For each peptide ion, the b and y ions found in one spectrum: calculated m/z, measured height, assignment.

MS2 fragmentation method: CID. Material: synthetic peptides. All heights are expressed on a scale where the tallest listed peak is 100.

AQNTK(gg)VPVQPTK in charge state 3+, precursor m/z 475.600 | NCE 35
#1 200.103(5) b2
#2 314.146(3) b3
#3 329.169(3) b5++
#4 335.200(82) y6++
#5 345.213(3) y3
#6 378.704(36) b6++
#7 384.734(5) y7++
#8 415.194(20) b4
#9 427.230(2) b7++
#10 505.803(4) y8++
#11 540.793(2) b9++
#12 556.327(3) y9++
#13 572.340(4) y5
#14 613.349(24) y10++
#15 639.844(4) b11++
#16 657.331(6) b5
#17 669.393(100) y6
#18 756.400(23) b6
#19 768.461(3) y7

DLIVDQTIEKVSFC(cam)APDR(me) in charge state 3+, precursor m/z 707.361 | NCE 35
#1 201.111(2) y3++
#2 229.118(7) b2
#3 304.162(4) y2
#4 316.645(7) y5++
#5 342.202(13) b3
#6 390.179(17) y6++
#7 401.214(50) y3
#8 433.695(14) y7++
#9 441.271(16) b4
#10 472.251(78) y4
#11 483.229(7) y8++
#12 547.277(12) y9++
#13 556.298(3) b5
#14 578.316(59) b10++
#15 611.798(13) y10++
#16 627.851(37) b11++
#17 632.282(100) y5
#18 668.340(21) y11++
#19 671.367(70) b12++
#20 684.356(60) b6
#21 718.864(9) y12++
#22 744.901(10) b13++
#23 779.350(56) y6
#24 782.893(18) y13++
#25 785.404(10) b7
#26 824.916(37) b14++
#27 840.406(22) y14++
#28 860.435(52) b15++
#29 866.383(74) y7
#30 889.941(68) y15++
#31 898.488(4) b8
#32 908.961(4) b16++
#33 946.483(53) y16++
#34 965.451(7) y8
#35 966.475(7) b17++
#36 1027.531(13) b9
#37 1093.546(2) y9
#38 1155.626(10) b10
#39 1222.589(1) y10
#40 1254.694(12) b11
#41 1341.726(9) b12
#42 1488.794(2) b13

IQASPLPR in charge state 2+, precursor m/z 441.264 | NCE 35
#1 242.150(42) b2
#2 272.172(5) y2
#3 313.187(13) b3
#4 384.722(89) y7++
#5 385.256(7) y3
#6 400.219(11) b4
#7 482.309(25) y4
#8 569.341(21) y5
#9 610.356(2) b6
#10 640.378(100) y6
#11 768.436(9) y7

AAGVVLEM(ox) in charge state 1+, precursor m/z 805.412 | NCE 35
#1 295.096(10) y2
#2 299.171(11) b4
#3 398.240(27) b5
#4 408.180(67) y3
#5 507.248(42) y4
#6 511.324(67) b6
#7 606.317(5) y5
#8 640.366(100) b7
#9 663.338(27) y6
#10 734.375(1) y7